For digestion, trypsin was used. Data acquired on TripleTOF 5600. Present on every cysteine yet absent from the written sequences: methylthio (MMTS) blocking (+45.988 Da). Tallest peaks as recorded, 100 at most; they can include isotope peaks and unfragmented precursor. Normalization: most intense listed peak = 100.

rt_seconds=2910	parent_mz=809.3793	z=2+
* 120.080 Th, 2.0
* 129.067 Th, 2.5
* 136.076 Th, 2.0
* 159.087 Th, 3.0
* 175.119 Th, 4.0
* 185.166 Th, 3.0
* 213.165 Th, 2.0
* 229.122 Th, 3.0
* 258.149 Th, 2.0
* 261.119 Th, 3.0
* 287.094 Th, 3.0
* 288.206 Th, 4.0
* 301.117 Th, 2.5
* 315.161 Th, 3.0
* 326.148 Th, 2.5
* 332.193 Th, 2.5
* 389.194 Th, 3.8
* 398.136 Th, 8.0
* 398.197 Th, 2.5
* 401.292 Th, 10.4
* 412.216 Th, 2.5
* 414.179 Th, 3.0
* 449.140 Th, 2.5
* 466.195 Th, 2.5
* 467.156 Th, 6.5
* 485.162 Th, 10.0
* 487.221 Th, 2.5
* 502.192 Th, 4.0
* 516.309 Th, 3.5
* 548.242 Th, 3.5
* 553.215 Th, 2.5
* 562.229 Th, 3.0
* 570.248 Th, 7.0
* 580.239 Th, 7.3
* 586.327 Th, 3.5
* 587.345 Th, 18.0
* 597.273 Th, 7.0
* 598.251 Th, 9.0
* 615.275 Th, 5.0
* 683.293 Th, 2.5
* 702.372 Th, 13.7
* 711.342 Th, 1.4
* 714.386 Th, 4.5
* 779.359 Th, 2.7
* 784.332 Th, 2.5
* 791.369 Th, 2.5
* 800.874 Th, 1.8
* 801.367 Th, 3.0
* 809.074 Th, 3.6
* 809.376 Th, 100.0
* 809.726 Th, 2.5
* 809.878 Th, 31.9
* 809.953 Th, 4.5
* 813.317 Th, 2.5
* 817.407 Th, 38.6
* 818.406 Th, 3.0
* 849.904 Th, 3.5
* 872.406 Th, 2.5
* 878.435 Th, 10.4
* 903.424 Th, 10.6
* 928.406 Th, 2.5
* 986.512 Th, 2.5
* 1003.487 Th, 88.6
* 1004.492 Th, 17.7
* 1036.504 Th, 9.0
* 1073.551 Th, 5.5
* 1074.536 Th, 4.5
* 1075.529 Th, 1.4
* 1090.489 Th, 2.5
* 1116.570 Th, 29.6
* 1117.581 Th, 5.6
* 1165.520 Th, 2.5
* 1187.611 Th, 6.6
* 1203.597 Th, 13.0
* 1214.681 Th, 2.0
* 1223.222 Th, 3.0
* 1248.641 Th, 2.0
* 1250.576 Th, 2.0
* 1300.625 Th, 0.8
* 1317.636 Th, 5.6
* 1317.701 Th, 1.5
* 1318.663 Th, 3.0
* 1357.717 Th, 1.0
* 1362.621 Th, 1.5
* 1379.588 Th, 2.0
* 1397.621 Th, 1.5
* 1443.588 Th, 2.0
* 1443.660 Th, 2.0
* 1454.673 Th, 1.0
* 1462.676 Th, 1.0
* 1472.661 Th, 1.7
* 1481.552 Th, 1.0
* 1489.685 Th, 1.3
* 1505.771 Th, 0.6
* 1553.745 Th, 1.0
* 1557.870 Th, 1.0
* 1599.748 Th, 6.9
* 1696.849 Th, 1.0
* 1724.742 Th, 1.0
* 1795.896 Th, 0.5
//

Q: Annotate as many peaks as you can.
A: b2 129.067, y1 175.119, DL internal 229.122, y2 288.206, b4 301.117, b5-NH3 398.136, y3 401.292, b6-NH3 485.162, b6 502.192, y4 516.309, y5 587.345, b7-H2O 597.273, b7-NH3 598.251, b7 615.275, y6 702.372, b8-NH3 784.332, parent-NH3++ 800.874, b8 801.367, parent++ 809.376, parent++ iso1 809.878, y7 817.407, y7 iso1 818.406, y8 1003.487, y8 iso1 1004.492, y9 1116.570, y9 iso1 1117.581, y10 1203.597, y11-NH3 1300.625, y11 1317.636, b14 1443.660, y13-NH3 1472.661, y13 1489.685

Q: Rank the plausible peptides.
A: GAGDNSLWDDADLIR 99%

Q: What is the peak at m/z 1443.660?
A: The signal at m/z 1443.660 is annotated b14: the first 14 residues (GAGDNSLWDDADLI), charge 1+.

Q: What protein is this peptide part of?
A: Survival motor neuron Tudor domain-containing protein (Tb11.01.6640, Q381T5), residues 18 to 32.

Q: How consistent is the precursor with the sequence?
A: Using the theoretical m/z of 809.3788, one obtains an error of +0.6 ppm.

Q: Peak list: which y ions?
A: y1, y2, y3, y4, y5, y6, y7, y8, y9, y10, y11 and y13.